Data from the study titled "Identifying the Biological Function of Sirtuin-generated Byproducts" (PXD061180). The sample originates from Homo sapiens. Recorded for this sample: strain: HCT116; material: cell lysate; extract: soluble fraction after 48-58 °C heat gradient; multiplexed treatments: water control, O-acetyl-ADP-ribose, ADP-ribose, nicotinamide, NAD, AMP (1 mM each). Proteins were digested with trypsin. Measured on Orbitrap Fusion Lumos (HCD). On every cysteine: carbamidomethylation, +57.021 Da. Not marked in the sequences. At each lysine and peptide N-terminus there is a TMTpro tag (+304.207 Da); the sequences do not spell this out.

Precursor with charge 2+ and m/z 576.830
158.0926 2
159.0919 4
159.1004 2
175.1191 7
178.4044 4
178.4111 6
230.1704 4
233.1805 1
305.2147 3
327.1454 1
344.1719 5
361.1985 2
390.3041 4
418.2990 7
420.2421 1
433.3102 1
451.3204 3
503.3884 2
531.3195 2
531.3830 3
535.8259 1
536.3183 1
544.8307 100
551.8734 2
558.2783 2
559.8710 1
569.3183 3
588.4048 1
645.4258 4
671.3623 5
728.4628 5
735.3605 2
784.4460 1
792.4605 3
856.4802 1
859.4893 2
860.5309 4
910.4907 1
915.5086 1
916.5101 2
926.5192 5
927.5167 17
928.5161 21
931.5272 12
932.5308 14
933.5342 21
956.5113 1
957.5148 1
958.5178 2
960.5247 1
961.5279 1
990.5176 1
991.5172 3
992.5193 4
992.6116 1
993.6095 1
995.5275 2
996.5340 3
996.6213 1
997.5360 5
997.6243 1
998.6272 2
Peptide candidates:
#1 IIGGM(ox)WR (0.90)
Formula: C46[13C]7H86N12[15N]2O12S | Monoisotopic mass: 1151.6446 Da | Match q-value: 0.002 | Protein match: SWI/SNF-related matrix-associated actin-dependent regulator of chromatin subfamily E member 1 (SMARCE1, Q969G3) | Protein positions: 99-105 | Protein's organism: Homo sapiens | Residues the ladder does not order: none
Peak labels:
544.8307 precursor-CH4SO 2+
175.1191 y1
418.2990 b1
344.1719 y2-NH3
671.3623 y6-CH4SO
728.4628 b5-CH4SO
645.4258 b4
159.0919 imm(W)
390.3041 a1
305.2147 whole tag
531.3830 b2
792.4605 b5
735.3605 y6
361.1985 y2
558.2783 y5-CH4SO
503.3884 a2
158.0926 y1-NH3
961.5279 b6-H2O M+1
960.5247 b6-H2O
588.4048 b3